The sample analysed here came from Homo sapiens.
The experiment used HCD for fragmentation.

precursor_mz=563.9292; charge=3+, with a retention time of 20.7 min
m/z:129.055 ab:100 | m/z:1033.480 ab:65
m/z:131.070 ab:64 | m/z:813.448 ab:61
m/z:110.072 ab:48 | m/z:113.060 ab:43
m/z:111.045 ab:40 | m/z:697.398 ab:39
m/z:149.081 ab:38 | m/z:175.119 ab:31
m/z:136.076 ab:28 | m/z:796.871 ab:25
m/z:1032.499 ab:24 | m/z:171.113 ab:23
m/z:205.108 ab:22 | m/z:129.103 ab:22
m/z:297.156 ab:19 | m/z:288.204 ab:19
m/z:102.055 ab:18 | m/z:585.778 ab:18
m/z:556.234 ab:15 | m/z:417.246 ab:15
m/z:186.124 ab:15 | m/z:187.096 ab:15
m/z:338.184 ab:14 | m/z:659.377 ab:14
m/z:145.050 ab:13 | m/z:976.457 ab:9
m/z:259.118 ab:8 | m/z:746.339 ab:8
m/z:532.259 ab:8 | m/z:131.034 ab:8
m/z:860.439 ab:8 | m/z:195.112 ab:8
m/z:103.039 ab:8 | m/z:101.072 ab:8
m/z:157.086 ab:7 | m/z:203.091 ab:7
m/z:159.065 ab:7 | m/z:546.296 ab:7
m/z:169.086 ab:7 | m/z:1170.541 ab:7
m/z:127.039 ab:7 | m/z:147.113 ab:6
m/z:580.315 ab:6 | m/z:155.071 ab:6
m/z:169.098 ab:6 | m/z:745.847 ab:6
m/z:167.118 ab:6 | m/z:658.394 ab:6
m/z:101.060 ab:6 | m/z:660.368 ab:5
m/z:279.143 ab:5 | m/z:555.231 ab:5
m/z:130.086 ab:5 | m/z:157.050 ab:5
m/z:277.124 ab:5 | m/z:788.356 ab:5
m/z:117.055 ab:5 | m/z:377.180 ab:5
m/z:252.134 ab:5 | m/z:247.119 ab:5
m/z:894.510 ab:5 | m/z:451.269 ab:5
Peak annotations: 1033.480 = y9, 110.072 = immonium H, 175.119 = y1, 136.076 = immonium Y, 796.871 = y14^2+, 171.113 = a2, 102.055 = immonium E, 585.778 = y10^2+, 417.246 = y3, 659.377 = y5, 976.457 = y8, 746.339 = y13^2+, 546.296 = y4, 1170.541 = y10, 788.356 = y14-NH3^2+
Likeliest peptide: PTGTYHGDSDLQ(+0.98)LER
P(correct): 99%
Elemental formula: C71H108N20O28
Monoisotopic mass: 1688.7642 Da
Precursor error: +0.9 ppm
Explained intensity: 30%
Bonds covered: 9 of 14
Order taken from the database: G3-Y5, D8-D10, L13-E14